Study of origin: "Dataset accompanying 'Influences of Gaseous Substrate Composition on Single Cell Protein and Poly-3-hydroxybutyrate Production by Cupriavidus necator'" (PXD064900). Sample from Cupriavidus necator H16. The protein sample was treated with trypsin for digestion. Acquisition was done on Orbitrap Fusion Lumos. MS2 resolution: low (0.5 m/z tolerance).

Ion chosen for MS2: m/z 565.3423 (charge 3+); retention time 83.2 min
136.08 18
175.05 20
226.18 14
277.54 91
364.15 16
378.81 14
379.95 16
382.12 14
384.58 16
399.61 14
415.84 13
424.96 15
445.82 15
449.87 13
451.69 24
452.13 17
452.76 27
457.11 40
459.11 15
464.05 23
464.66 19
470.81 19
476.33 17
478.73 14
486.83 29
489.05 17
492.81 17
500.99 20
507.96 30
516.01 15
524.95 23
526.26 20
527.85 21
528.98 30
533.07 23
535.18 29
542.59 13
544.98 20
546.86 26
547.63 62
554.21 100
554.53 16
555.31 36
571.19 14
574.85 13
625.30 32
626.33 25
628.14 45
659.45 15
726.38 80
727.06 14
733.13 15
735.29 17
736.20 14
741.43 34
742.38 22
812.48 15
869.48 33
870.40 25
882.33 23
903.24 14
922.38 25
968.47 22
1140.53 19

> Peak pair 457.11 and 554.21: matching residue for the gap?
Here the gap is 97.10, a match for proline (P) with its residue mass of 97.05.

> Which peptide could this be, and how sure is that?
KPVVGFIAGVTAPPGKR (confidence 99%)

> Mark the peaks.
554.21 [y5], 277.54 [y5^2], 726.38 [y7], 628.14 [b6], 457.11 [y4], 741.43 [b7], 869.48 [b9], 625.30 [y6], 535.18 [b11^2], 882.33 [y9], 968.47 [b10], 175.05 [y1], 526.26 [b11-H2O^2], 1140.53 [b12], 812.48 [b8], 226.18 [b2]

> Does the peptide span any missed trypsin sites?
missed=1; after K16.